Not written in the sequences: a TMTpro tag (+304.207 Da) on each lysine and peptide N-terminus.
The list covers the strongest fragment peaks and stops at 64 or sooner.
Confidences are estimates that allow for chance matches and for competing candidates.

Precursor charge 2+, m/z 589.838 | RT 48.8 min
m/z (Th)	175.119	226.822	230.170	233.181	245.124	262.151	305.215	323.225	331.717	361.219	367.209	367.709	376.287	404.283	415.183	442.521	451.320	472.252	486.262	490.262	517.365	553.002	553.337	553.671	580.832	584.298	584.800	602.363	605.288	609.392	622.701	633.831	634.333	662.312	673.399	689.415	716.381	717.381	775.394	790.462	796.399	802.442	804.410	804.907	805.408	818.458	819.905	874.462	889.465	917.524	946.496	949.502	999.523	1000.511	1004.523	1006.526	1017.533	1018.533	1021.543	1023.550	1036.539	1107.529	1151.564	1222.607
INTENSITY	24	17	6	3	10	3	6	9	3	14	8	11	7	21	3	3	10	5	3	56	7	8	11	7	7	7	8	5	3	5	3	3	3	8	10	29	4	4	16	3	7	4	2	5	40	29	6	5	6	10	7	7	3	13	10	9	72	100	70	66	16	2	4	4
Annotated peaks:
175.119 → y1
262.151 → y2
361.219 → y3
490.262 → y4
605.288 → y5
662.312 → y6
775.394 → y7
404.283 → b1
517.365 → b2
689.415 → b4
818.458 → b5
917.524 → b6
245.124 → y2-NH3
472.252 → y4-H2O
376.287 → a1
790.462 → a5
580.832 → precursor-H2O²⁺
415.183 → int. LGDE
305.215 → cleaved tag
Suggested sequence: VLGDEVSR (99%)
PTMs: only the fixed ones; Molecular formula: C44[13C]7H88N12[15N]2O17; Calculated monoisotopic mass: 1177.6627 Da; Explained intensity: 30%; Bond coverage: 7 of 7; Taxon: Bdellovibrio bacteriovorus; Residues whose order the peaks leave open: none
Probable second peptide in the scan: RSADFSEAVQTVR (3+, m/z 590.65): y5 602.363, y6 673.399, y7 802.442, y9 1036.539, y10 1151.564, y11 1222.607

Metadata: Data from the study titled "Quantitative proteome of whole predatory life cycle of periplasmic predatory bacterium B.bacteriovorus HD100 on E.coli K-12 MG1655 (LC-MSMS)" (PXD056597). Species sampled: Bdellovibrio bacteriovorus HD100. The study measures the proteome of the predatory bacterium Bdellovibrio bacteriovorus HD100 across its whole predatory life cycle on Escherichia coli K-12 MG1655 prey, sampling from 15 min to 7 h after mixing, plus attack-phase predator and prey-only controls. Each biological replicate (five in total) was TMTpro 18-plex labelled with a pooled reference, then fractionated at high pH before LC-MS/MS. Conditions of this sample: strain: HD100 and K-12 MG1655; material: cell pellet; genotype: wild type; medium: Ca/HEPES buffer. Proteins were proteolysed with trypsin. Measured on Orbitrap Fusion Lumos.